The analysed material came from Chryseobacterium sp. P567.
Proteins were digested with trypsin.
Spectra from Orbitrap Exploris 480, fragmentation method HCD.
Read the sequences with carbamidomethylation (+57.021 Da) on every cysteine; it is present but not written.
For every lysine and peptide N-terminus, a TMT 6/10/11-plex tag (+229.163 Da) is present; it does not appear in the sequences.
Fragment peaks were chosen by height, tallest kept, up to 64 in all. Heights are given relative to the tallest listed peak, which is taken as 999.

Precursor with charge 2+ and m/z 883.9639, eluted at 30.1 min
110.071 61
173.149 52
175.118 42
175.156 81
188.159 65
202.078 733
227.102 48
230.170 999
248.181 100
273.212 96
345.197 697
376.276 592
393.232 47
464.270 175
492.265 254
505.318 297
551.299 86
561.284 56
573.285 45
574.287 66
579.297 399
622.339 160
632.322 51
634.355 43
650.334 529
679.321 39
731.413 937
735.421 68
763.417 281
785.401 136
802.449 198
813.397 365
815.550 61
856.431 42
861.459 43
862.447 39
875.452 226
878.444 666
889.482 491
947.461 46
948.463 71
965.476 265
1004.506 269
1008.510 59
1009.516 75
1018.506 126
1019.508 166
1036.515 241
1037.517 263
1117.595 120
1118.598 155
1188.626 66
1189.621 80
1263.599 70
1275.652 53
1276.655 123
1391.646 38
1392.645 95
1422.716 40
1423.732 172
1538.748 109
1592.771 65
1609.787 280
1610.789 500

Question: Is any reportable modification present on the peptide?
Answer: Negative.

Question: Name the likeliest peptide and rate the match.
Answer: DFSAIDSAPEEK
Match confidence: secure, 99%
Other candidates: none in contention

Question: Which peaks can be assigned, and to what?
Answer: 227.102 = int. PE; 230.170 = tag ion; 345.197 = b1; 376.276 = y1; 464.270 = a2; 492.265 = b2; 505.318 = y2; 551.299 = a3; 561.284 = b3-H2O; 579.297 = b3; 622.339 = a4; 632.322 = b4-H2O; 634.355 = y3; 650.334 = b4; 731.413 = y4; 735.421 = a5; 763.417 = b5; 802.449 = y5; 875.452 = prec-NH3 2+; 878.444 = b6; 889.482 = y6; 947.461 = b7-H2O; 965.476 = b7; 1004.506 = y7; 1018.506 = b8-H2O; 1036.515 = b8; 1037.517 = b8 M+1; 1117.595 = y8; 1118.598 = y8 M+1; 1188.626 = y9; 1189.621 = y9 M+1; 1275.652 = y10; 1391.646 = b11

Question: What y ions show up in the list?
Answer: y1, y2, y3, y4, y5, y6, y7, y8, y9 and y10.

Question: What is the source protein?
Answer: Elongation factor Tu (tuf, A0A1Z3W546, Chryseobacterium indologenes), residues 46 to 57 (shared; other genes: 1).

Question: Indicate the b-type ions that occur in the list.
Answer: b1, b2, b3, b4, b5, b6, b7, b8 and b11.

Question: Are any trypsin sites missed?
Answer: Zero.